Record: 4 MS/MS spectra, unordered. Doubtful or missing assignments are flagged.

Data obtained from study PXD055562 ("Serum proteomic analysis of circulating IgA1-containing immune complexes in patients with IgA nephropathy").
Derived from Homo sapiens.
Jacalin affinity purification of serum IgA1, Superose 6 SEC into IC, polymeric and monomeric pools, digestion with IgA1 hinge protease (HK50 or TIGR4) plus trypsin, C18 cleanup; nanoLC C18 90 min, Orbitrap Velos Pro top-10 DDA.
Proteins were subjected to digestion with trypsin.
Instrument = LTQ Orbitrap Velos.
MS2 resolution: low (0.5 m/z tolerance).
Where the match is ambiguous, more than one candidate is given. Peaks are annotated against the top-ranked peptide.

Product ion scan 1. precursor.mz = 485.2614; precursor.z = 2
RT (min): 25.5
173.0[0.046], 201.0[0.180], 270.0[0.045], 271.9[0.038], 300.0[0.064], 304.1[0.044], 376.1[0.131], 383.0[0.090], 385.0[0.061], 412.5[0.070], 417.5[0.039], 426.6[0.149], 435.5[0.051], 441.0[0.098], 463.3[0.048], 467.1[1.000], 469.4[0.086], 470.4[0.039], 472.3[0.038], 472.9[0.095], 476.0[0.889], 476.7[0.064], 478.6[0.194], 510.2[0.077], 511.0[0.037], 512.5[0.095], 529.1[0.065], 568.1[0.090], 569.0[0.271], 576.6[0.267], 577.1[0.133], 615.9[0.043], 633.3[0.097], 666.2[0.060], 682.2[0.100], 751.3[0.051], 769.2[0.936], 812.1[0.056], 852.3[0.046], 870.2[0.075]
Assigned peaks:
m/z 304.1: y2
m/z 441.0: y3
m/z 569.0: y4
m/z 682.2: y5
m/z 769.2: y6
m/z 385.0: y6++
m/z 870.2: y7
m/z 435.5: y7++
m/z 201.0: b2
m/z 529.1: b5
m/z 666.2: b6
m/z 751.3: y6-H2O
m/z 376.1: y6-H2O++
m/z 270.0: b3-H2O
m/z 383.0: b4-H2O
m/z 173.0: a2
m/z 426.6: b7++ or y7-H2O++
m/z 476.0: precursor-H2O++
Peptide matches: {"VTSIQHWV": 0.99}
Monoisotopic mass: 968.5080 Da

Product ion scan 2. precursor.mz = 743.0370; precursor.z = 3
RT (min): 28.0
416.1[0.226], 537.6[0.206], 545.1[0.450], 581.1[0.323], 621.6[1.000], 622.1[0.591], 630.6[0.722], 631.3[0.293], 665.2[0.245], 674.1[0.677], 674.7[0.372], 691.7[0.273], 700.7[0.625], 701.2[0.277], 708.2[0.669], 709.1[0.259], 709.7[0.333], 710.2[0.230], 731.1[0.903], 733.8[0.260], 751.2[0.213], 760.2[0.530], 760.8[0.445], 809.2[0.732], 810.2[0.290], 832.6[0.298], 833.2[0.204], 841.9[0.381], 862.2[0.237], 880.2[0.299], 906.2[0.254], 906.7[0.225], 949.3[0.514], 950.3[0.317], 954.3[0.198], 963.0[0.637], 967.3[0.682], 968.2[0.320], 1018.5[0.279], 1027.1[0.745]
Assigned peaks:
m/z 416.1: y3
m/z 545.1: y4
m/z 708.2: y5
m/z 809.2: y6
m/z 880.2: y7
m/z 967.3: y8
m/z 537.6: b9++
m/z 581.1: b10++
m/z 630.6: b11++
m/z 674.1: b12++
m/z 709.7: b13++
m/z 760.2: b14++
m/z 841.9: b15++
m/z 906.2: b16++
m/z 963.0: b17++
m/z 1027.1: b18++
m/z 862.2: y7-H2O
m/z 665.2: b12-H2O++
m/z 751.2: b14-H2O++
m/z 832.6: b15-H2O++
m/z 701.2: b13-NH3++ or b13-H2O++
m/z 954.3: b17-NH3++ or b17-H2O++
m/z 709.1: y5 isotope
m/z 810.2: y6 isotope
m/z 968.2: y8 isotope
Peptide matches: {"RPTGEIEQYSVSATYELQR": 0.99}
Monoisotopic mass: 2226.0917 Da

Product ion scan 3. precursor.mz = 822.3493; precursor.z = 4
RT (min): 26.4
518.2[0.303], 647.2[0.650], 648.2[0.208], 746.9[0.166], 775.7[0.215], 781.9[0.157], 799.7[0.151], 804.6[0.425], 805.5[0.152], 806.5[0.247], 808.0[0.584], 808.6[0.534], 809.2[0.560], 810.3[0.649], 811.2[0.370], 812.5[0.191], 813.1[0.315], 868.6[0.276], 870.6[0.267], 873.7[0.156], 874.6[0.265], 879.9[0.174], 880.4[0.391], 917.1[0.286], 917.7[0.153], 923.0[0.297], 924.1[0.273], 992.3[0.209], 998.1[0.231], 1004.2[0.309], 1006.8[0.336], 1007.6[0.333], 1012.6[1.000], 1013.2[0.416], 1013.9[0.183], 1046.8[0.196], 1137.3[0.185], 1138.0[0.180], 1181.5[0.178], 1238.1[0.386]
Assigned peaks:
m/z 518.2: y4
m/z 647.2: y5
m/z 810.3: y6
m/z 1012.6: y8
m/z 1006.8: y17++
m/z 1138.0: b20++
m/z 1181.5: b21++
m/z 998.1: y17-H2O++
m/z 648.2: y5 isotope
m/z 811.2: y6 isotope
Peptide matches: {"TFYSCTTEGRQDGHLWCSTTSN(+0.98)YEQDQK": 0.35, "TFYSCTTEGRQDGHLWCSTTSNYEQDQK with an M+1 precursor": 0.10, "TFYSCTTEGRQDGHLWCSTTSNYEQ(+0.98)DQK": 0.10, "TFYSCTTEGRQDGHLWCSTTSNYEQDQ(+0.98)K": 0.10}

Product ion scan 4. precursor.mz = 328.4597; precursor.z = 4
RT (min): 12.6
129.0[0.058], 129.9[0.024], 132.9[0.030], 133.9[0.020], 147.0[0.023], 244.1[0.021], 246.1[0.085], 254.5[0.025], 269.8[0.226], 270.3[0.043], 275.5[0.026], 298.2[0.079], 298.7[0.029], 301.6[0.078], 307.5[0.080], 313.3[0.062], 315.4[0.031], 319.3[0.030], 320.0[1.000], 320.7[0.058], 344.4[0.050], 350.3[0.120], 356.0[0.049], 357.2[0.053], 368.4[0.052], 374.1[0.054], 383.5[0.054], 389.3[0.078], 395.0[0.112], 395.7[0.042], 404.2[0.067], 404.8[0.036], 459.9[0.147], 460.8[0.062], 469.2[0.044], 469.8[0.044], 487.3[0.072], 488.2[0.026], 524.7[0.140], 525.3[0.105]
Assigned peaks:
m/z 147.0: y1
m/z 469.2: b4
Peptide matches: {"KQVIINLINQK": 0.60}